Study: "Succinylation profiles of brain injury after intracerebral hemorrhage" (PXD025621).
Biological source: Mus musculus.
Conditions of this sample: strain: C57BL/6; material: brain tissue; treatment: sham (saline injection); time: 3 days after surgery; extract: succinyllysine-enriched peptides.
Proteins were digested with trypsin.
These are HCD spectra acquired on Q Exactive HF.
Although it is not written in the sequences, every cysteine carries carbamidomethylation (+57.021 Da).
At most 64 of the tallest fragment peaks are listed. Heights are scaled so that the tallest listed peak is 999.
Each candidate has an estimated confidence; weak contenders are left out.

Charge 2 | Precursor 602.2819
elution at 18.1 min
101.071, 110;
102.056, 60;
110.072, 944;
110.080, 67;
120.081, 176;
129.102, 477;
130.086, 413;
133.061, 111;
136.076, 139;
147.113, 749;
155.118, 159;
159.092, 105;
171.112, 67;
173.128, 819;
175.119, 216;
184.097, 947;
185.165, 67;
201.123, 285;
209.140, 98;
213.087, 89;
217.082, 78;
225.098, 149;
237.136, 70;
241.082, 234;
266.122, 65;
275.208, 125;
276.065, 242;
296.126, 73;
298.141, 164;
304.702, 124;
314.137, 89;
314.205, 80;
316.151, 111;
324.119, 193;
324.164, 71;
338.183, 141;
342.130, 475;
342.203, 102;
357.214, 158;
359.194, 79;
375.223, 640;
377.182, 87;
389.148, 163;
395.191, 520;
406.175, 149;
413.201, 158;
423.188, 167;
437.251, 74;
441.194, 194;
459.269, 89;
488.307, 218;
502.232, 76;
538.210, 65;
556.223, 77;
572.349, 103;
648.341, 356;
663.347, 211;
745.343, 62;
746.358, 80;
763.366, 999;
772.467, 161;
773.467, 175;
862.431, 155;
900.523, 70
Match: (pyro)-QETVDCLK(succ)K (99%)
Modified residues: cyclisation to pyroglutamate on the N-terminus and succinylation on K8
Formula: C50H82N12O20S
Calculated monoisotopic mass: 1202.5489 Da
Mass error: +0.3 ppm
Bonds covered: 7 of 8
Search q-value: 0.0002
Assignments:
101.071, 110 [Q immonium];
102.056, 60 [E immonium];
110.072, 944 [?];
110.080, 67 [?];
120.081, 176 [?];
129.102, 477 [y1-H2O];
130.086, 413 [y1-NH3];
133.061, 111 [?];
136.076, 139 [?];
147.113, 749 [y1];
155.118, 159 [?];
159.092, 105 [?];
171.112, 67 [?];
173.128, 819 [?];
175.119, 216 [?];
184.097, 947 [?];
185.165, 67 [?];
201.123, 285 [?];
209.140, 98 [?];
213.087, 89 [a2];
217.082, 78 [?];
225.098, 149 [?];
237.136, 70 [?];
241.082, 234 [b2];
266.122, 65 [?];
275.208, 125 [?];
276.065, 242 [?];
296.126, 73 [?];
298.141, 164 [int. TVD-H2O];
304.702, 124 [?];
314.137, 89 [a3];
314.205, 80 [?];
316.151, 111 [int. TVD];
324.119, 193 [b3-H2O];
324.164, 71 [?];
338.183, 141 [?];
342.130, 475 [b3];
342.203, 102 [?];
357.214, 158 [y2-H2O];
359.194, 79 [?];
375.223, 640 [y2];
377.182, 87 [?];
389.148, 163 [int. DCL];
395.191, 520 [?];
406.175, 149 [?];
413.201, 158 [a4];
423.188, 167 [b4-H2O];
437.251, 74 [?];
441.194, 194 [b4];
459.269, 89 [?];
488.307, 218 [y3];
502.232, 76 [int. CLK(succ)];
538.210, 65 [b5-H2O];
556.223, 77 [b5];
572.349, 103 [?];
648.341, 356 [y4];
663.347, 211 [?];
745.343, 62 [?];
746.358, 80 [?];
763.366, 999 [y5];
772.467, 161 [?];
773.467, 175 [?];
862.431, 155 [y6];
900.523, 70 [?]